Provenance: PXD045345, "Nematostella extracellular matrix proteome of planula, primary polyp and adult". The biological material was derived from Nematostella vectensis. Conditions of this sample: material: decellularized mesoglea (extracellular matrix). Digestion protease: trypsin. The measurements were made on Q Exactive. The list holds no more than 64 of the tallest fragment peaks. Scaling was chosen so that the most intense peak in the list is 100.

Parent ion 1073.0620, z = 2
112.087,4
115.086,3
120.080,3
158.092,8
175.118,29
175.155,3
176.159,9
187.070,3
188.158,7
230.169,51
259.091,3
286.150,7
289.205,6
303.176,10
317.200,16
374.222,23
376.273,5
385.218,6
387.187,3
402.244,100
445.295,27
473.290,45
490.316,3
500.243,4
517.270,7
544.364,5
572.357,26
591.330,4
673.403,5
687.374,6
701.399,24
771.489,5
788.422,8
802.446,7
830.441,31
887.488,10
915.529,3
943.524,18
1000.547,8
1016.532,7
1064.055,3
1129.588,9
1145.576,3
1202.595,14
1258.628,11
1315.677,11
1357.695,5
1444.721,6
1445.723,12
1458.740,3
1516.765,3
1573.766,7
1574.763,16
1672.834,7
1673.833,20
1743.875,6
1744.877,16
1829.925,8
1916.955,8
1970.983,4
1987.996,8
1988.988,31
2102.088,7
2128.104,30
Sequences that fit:
1. [TMT6plex]-SGVVEELGEEVTGIDVGAR, very strong, 99%
Mods: a TMT 6/10/11-plex tag on the N-terminus
Monoisotopic mass: 2144.1164 Da
Precursor error: -3.2 ppm
Explained intensity: 74%
Observed mass: 2144.109 Da
Peptide ends: one end was not made by the enzyme
Order taken from the database: G13-I14, G17-A18
Peak identities:
112.087,4 (immonium R-NH3)
115.086,3 (?)
120.080,3 (?)
158.092,8 (y(1)-NH3)
175.118,29 (y(1))
175.155,3 (?)
176.159,9 (?)
187.070,3 (internal-GE)
188.158,7 (?)
230.169,51 (whole tag)
259.091,3 (internal-EE)
286.150,7 (y(3)-NH3)
289.205,6 (a(1))
303.176,10 (y(3))
317.200,16 (b(1))
374.222,23 (b(2))
376.273,5 (?)
385.218,6 (y(4)-NH3)
387.187,3 (internal-EVTG)
402.244,100 (y(4))
445.295,27 (a(3))
473.290,45 (b(3))
490.316,3 (?)
500.243,4 (y(5)-NH3)
517.270,7 (y(5))
544.364,5 (a(4))
572.357,26 (b(4))
591.330,4 (?)
673.403,5 (a(5))
687.374,6 (y(7))
701.399,24 (b(5))
771.489,5 (?)
788.422,8 (y(8))
802.446,7 (a(6))
830.441,31 (b(6))
887.488,10 (y(9))
915.529,3 (a(7))
943.524,18 (b(7))
1000.547,8 (b(8))
1016.532,7 (y(10))
1064.055,3 (p-H2O++)
1129.588,9 (b(9))
1145.576,3 (y(11))
1202.595,14 (y(12))
1258.628,11 (b(10))
1315.677,11 (y(13))
1357.695,5 (b(11))
1444.721,6 (y(14))
1445.723,12 (?)
1458.740,3 (b(12))
1516.765,3 (?)
1573.766,7 (y(15))
1574.763,16 (?)
1672.834,7 (y(16))
1673.833,20 (?)
1743.875,6 (b(15))
1744.877,16 (?)
1829.925,8 (?)
1916.955,8 (?)
1970.983,4 (?)
1987.996,8 (?)
1988.988,31 (?)
2102.088,7 (?)
2128.104,30 (?)